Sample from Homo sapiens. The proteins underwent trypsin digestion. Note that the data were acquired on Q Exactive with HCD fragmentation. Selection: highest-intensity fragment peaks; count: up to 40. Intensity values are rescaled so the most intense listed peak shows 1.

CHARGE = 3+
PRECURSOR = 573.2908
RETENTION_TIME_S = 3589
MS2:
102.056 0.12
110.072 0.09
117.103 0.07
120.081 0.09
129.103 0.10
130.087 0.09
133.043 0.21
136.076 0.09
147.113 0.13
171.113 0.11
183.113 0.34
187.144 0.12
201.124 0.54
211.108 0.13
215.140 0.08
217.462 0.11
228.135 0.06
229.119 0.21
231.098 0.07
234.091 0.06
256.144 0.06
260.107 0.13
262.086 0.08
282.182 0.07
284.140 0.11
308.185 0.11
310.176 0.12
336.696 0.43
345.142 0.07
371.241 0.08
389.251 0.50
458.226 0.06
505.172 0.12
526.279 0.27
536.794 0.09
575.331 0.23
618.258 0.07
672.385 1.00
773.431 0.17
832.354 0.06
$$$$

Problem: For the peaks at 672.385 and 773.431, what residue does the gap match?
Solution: The spacing comes out at 101.046. That corresponds to threonine (T), residue mass 101.048.

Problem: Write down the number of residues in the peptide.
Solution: Its length is 13 residues.

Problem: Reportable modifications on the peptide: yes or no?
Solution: Yes, list carbamidomethylation on C4 and a diglycine remnant of ubiquitin on K12.

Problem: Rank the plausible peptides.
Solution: EVVC(cam)TENLTPWK(gg)K
P(correct): 99%
Next best: none

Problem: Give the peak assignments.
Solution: a1 (102.056), y1-H2O (129.103), y1-NH3 (130.087), imm C(cam) (133.043), y1 (147.113), LT-CO internal (187.144), a2 (201.124), b2-H2O (211.108), LT internal (215.140), NL internal (228.135), b2 (229.119), TE internal (231.098), C(cam)T-CO internal (234.091), PW-CO internal (256.144), VC(cam) internal (260.107), C(cam)T internal (262.086), PW internal (284.140), b3-H2O (310.176), y4++ (336.696), TEN internal (345.142), y2-H2O (371.241), y2 (389.251), TENL internal (458.226), C(cam)TEN internal (505.172), PWK(gg) internal (526.279), y3 (575.331), y4 (672.385), y5 (773.431), b7 (832.354)

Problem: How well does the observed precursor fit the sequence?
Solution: The computed m/z is 573.2908; the error is therefore 0.0 ppm.

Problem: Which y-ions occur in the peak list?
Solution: y1, y2, y3, y4 and y5.

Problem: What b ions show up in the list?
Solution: b2 and b7.

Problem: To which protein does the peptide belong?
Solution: GPI-anchor transamidase component PIGT (PIGT, Q969N2), residues 179 to 191.